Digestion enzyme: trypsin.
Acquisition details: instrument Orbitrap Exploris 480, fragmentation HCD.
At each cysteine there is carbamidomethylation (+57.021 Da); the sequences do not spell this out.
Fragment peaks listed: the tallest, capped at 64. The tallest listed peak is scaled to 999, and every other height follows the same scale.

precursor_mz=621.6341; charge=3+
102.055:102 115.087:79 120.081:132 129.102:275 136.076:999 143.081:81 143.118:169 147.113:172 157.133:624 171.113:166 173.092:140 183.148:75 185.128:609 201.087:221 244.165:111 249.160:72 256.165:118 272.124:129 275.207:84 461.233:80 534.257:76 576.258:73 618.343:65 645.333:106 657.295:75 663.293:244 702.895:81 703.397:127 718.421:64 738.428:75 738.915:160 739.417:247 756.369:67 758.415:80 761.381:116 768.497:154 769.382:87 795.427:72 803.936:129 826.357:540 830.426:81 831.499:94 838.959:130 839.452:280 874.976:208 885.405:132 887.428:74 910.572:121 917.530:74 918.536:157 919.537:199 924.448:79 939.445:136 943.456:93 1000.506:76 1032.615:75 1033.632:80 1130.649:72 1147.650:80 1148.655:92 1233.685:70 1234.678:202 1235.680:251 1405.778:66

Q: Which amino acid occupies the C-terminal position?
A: The residue is lysine (K).

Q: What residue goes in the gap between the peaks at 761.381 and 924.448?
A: Here the gap is 163.067, a match for tyrosine (Y) with its residue mass of 163.063.

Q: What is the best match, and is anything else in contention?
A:
- VAEAYLNYLYSDEGQK - 99%

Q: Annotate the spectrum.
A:
m/z 102.055: immonium E
m/z 129.102: y1-H2O
m/z 136.076: immonium Y
m/z 143.118: a2
m/z 147.113: y1
m/z 171.113: b2
m/z 272.124: int(AEA)
m/z 461.233: y4
m/z 534.257: b5
m/z 576.258: y5
m/z 663.293: y6
m/z 761.381: b7
m/z 826.357: y7
m/z 924.448: b8
m/z 939.445: y8
Likely also present: SDKNPGGLPIEVFDGYR/3 at m/z 621.98, with y5 657.295, y6 756.369, b8 769.382, y7 885.405